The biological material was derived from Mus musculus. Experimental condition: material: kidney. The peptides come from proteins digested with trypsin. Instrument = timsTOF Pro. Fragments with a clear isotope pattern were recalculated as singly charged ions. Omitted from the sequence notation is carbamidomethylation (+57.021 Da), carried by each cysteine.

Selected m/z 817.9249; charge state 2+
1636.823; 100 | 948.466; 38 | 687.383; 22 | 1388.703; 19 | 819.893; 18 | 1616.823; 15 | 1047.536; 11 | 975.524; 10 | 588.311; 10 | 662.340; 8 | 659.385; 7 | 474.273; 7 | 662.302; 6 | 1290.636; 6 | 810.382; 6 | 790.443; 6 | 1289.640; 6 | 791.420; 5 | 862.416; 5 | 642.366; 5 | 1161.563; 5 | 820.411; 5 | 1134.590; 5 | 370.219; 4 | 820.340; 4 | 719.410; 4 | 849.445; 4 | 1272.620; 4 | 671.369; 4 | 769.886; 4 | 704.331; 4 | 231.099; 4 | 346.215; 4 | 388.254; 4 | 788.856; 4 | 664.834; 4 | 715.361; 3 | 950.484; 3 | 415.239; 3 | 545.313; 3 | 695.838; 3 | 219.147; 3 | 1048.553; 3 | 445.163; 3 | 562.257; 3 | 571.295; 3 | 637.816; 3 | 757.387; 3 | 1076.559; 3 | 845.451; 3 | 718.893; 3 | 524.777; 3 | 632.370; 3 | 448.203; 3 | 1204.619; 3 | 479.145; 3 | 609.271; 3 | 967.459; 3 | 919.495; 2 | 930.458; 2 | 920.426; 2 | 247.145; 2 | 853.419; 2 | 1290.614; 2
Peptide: FVVQNVSAQK(hib)DGEK
Confidence in the match: moderate, 75%
Other candidates: FVVQNVSAQKDGEK(hib) - very weak, 10%
Protein: Heat shock protein 105 kDa (Hsph1, Q61699)
Protein's organism: Mus musculus
Neutral mass: 1633.835 Da
Peak assignments, taking the likeliest candidate: 219.147 is a2, 247.145 is b2, 346.215 is b3, 448.203 is y4, 474.273 is b4, 571.295 is b5-NH3, 588.311 is b5, 659.385 is a6, 662.340 is y5, 687.383 is b6, 757.387 is b7-NH3, 845.451 is b8, 930.458 is y8-H2O, 948.466 is y8, 1047.536 is y9, 1161.563 is y10, 1272.620 is y11-NH3, 1289.640 is y11, 1290.636 is y11 iso1, 1388.703 is y12